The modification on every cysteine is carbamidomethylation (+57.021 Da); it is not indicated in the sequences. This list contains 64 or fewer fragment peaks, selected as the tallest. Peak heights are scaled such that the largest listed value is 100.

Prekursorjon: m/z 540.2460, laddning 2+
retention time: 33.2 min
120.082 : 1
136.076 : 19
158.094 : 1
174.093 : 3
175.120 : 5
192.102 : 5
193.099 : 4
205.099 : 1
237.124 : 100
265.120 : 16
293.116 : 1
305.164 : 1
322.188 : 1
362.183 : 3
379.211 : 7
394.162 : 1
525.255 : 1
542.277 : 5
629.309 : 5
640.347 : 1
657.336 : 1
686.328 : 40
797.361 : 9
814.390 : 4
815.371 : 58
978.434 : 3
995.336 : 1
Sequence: TYQ[Deamidated]GSYGFR
Match probability: 99%
Mods: deamidation on Q3
Formula: C49H66N12O16
Intensity explained: 93%
Bond coverage: 8 of 8
Protein match: Cellular tumor antigen p53 (TP53, P04637)
Measured neutral mass: 1078.477 Da
Order not fixed by the main ion series: none
What each peak is:
120.082 : 1 <imm(F)>
136.076 : 19 <imm(Y)>
158.094 : 1 <y1-NH3>
174.093 : 3 <none>
175.120 : 5 <y1>
192.102 : 5 <none>
193.099 : 4 <none>
205.099 : 1 <GF internal>
237.124 : 100 <a2>
265.120 : 16 <b2>
293.116 : 1 <YQ[Deamidated] internal>
305.164 : 1 <y2-NH3>
322.188 : 1 <y2>
362.183 : 3 <y3-NH3>
379.211 : 7 <y3>
394.162 : 1 <b3>
525.255 : 1 <none>
542.277 : 5 <y4>
629.309 : 5 <y5>
640.347 : 1 <none>
657.336 : 1 <none>
686.328 : 40 <y6>
797.361 : 9 <y7-H2O>
814.390 : 4 <none>
815.371 : 58 <y7>
978.434 : 3 <y8>
995.336 : 1 <none>

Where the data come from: Organism of origin: Homo sapiens. Proteins were proteolysed with trypsin. Which fragmentation method? HCD.